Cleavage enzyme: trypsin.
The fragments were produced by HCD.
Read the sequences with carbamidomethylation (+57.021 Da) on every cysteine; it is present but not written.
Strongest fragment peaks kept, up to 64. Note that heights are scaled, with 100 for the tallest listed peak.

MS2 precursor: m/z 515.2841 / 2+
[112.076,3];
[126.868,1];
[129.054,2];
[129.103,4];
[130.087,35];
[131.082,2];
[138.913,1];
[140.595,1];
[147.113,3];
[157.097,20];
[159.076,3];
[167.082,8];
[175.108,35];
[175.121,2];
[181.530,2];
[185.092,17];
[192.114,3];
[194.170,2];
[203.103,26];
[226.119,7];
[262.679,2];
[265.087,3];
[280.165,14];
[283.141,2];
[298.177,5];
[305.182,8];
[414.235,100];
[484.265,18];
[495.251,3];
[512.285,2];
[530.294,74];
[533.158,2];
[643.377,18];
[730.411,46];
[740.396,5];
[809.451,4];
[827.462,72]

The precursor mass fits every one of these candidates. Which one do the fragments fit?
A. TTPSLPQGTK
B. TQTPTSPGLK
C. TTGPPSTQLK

Pick A, TTPSLPQGTK.

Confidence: high
Labelled peaks:
- 147.11: y(1)
- 305.18: y(3)
- 530.29: y(5)
- 643.38: y(6)
- 730.41: y(7)
- 827.46: y(8)
- 414.24: y(8)^2
- 203.10: b(2)
- 129.10: y(1)-H2O
- 130.09: y(1)-NH3
- 512.29: y(5)-H2O
- 809.45: y(8)-H2O
- 185.09: b(2)-H2O
- 175.11: a(2)
- 131.08: internal GT-CO
- 159.08: internal GT
- 226.12: internal PQ
- 280.17: internal PSL-H2O
- 283.14: internal PQG
- 298.18: internal PSL